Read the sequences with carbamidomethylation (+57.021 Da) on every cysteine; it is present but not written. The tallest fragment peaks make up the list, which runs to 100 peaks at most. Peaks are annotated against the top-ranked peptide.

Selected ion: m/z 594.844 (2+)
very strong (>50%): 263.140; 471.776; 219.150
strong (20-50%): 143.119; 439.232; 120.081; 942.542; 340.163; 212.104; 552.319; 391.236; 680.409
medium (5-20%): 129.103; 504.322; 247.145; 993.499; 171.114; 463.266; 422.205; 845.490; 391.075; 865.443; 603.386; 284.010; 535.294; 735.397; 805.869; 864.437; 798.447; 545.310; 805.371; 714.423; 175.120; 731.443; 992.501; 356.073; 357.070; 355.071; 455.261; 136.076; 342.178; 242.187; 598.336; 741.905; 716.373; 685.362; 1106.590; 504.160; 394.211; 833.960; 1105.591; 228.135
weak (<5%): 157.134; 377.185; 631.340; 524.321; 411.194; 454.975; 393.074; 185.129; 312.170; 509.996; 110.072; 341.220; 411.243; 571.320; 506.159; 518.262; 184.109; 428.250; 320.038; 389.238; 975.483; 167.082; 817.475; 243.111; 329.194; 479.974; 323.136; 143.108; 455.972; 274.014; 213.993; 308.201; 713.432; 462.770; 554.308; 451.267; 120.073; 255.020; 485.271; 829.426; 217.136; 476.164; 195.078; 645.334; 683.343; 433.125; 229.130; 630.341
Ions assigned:
y2 +PF	263.140
y3 +K	391.236
y4 +L	504.322
y5 +V	603.386
y6 +Q	731.443
y7 +N	845.490
y8 +P	942.542
y8²⁺	471.776
y9²⁺ +F	545.310
b2 +VF	247.145
b6	685.362
b7 +L	798.447
y6-NH3	714.423
y8-NH3²⁺	463.266
b2-H2O	229.130
b8-NH3²⁺	455.261
a2	219.150
int. PN-CO	184.109
int. PN	212.104
int. QV	228.135
int. LK	242.187
int. NQ	243.111
int. PNQ	340.163
int. QVL	341.220
int. NQV	342.178
int. PNQV	439.232
int. PNQVL	552.319
int. PNQVLK	680.409
immonium F	120.081
Rank 1: VFPNQVLKPF (99%)
Mods: none
Share of listed intensity explained: 62%
Backbone bonds with an ion: 8 of 9
Protein: Large ribosomal subunit protein uL10m (MRPL10, Q7Z7H8)
Location: 125-134
Species: Homo sapiens
Observed mass: 1187.673 Da
Stretches of unproven order: P9-F10

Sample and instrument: Organism of origin: Homo sapiens. Acquired with HCD fragmentation.